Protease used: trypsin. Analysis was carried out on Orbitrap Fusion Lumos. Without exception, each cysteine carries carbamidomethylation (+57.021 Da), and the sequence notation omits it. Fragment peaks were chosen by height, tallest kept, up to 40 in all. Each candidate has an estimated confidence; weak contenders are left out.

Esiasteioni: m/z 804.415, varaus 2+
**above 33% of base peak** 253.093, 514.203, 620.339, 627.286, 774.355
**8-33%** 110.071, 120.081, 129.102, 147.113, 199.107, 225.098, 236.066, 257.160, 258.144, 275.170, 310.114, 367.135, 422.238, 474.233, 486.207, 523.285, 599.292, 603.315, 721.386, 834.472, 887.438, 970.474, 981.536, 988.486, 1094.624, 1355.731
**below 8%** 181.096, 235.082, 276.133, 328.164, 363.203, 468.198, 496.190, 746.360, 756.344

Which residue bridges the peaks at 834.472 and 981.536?
For a gap of 147.064, the match is phenylalanine (F), with residue mass 147.068.

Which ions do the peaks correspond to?
y1+ 147.113, y2+ 275.170, y3+ 422.238, y4+ 523.285, y5+ 620.339, y6+ 721.386, y7+ 834.472, y8+ 981.536, y9+ 1094.624, y12+ 1355.731, b2+ 253.093, b3+ 310.114, b4+ 367.135, b5+ 514.203, b6+ 627.286, b7+ 774.355, b8+ 887.438, b9+ 988.486, y1-H2O+ 129.102, y2-H2O+ 257.160, y2-NH3+ 258.144, y5-NH3+ 603.315, b2-H2O+ 235.082, b5-H2O+ 496.190, b7-H2O+ 756.344, b9-H2O+ 970.474, a2+ 225.098, a5+ 486.207, a6+ 599.292, a7+ 746.360, int TP-H2O 181.096, int TP 199.107, int FQ 276.133, int PTFQ 474.233, immonium H 110.071, immonium F 120.081

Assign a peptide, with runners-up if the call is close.
1. DHGGFLFITPTFQK	very high

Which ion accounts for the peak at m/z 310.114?
m/z 310.114, ion b3+, the first 3 residues (DHG), charge 1+.

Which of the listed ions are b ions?
b2, b3, b4, b5, b6, b7, b8 and b9.

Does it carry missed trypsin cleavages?
No missed cleavages.